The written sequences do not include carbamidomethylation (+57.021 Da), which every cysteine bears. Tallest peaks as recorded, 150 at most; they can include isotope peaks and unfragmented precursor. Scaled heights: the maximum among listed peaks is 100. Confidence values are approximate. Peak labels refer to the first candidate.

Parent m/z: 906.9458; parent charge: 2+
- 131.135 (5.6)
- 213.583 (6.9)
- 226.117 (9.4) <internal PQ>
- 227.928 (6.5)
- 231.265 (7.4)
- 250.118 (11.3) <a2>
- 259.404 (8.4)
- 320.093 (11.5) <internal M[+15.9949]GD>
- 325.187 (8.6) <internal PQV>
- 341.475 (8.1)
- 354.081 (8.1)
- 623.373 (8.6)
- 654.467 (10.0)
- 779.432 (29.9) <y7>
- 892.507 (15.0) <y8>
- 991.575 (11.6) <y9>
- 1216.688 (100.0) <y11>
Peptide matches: {"NYM[+15.9949]GDPQVISEVLGFK": 0.90}
Mods: oxidation on M3
Molecular formula: C81H125N19O26S
Mass error: +0.4 ppm
Matched intensity: 74%
Backbone bonds with an ion: 4 of 15
Neutral mass: 1811.877 Da
Stretches of unproven order: N1-D5, P6-Q7, S10-K16

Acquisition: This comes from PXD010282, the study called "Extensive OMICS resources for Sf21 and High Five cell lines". Species listed for the study: Spodoptera frugiperda and Trichoplusia ni. Recorded for this sample: strain: High Five; material: cells; extract: tryptic peptides, high pH reversed-phase prefractionated; method: MaxQuant Andromeda peak list, HCD FTMS. Digestion was done with trypsin. These are deconvoluted peaks, so an ion of higher charge, the precursor included, can appear at its 1+ m/z.